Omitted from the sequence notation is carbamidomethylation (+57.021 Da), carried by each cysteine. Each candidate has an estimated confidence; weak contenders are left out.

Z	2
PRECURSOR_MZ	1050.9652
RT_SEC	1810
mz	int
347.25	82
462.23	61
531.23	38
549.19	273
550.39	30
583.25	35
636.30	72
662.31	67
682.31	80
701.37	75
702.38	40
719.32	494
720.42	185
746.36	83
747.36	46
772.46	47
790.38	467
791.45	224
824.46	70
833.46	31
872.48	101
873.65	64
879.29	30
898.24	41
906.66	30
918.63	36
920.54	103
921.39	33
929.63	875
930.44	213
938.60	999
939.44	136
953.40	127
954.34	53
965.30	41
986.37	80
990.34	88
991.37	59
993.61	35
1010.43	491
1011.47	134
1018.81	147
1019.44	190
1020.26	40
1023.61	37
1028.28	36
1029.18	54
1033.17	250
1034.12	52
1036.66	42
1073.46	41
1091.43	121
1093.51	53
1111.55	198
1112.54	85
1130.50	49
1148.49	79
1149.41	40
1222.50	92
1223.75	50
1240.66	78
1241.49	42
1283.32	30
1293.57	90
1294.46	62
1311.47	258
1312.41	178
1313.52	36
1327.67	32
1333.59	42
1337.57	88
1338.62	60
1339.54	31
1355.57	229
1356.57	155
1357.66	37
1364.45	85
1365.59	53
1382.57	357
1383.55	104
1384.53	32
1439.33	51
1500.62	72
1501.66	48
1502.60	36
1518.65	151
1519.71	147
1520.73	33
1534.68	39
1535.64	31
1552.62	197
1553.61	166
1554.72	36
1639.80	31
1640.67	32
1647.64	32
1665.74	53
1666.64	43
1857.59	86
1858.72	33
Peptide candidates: no confident match

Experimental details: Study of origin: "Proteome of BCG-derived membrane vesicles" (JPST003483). Organism: Mycobacterium tuberculosis variant bovis BCG. Experimental condition: strain: BCG; material: membrane vesicles; extract: SDS-PAGE in-gel tryptic digest. Proteins were subjected to digestion with trypsin. The experiment used LTQ Orbitrap Velos Pro as its mass spectrometer. Fragment tolerance: 0.5 m/z.